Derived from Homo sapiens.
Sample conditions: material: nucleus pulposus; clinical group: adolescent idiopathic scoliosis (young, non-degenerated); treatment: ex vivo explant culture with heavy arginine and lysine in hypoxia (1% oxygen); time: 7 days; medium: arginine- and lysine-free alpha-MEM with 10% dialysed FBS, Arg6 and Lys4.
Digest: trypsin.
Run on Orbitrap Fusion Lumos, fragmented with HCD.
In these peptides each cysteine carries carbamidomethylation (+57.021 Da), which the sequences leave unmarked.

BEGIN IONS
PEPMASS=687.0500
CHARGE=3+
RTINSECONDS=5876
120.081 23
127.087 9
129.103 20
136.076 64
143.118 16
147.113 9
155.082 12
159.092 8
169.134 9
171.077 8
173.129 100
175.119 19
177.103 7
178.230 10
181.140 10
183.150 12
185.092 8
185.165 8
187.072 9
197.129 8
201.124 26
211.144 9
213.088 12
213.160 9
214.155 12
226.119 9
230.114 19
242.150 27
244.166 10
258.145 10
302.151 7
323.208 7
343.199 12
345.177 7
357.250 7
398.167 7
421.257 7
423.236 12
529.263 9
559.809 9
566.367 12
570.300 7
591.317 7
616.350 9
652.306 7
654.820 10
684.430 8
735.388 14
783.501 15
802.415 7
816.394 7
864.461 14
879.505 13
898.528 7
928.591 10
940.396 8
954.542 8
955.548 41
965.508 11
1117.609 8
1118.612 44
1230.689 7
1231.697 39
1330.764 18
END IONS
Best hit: SLGETQLVLYGDVEELK(+4)R(+6)
Probability: 99%
Other contenders: n/a
Modified residues: a SILAC label on K17 and a heavy SILAC label on R18; Theoretical neutral mass: 2058.1242 Da; Backbone bonds with an ion: 10 of 17
Peak identities: a2 173.129, imm. Y 136.076, y9 1118.612, y8 955.548, y10 1231.697, int. QL 242.150, b2 201.124, int. TQ 230.114, y11 1330.764, y6 783.501, int. QL-CO 214.155, int. TQL 343.199, y1 181.140, b3 258.145, int. GE 187.072, y9 2+ 559.809, y10 2+ 616.350, int. LV 213.160, int. LV-CO 185.165, y5 684.430, y7 898.528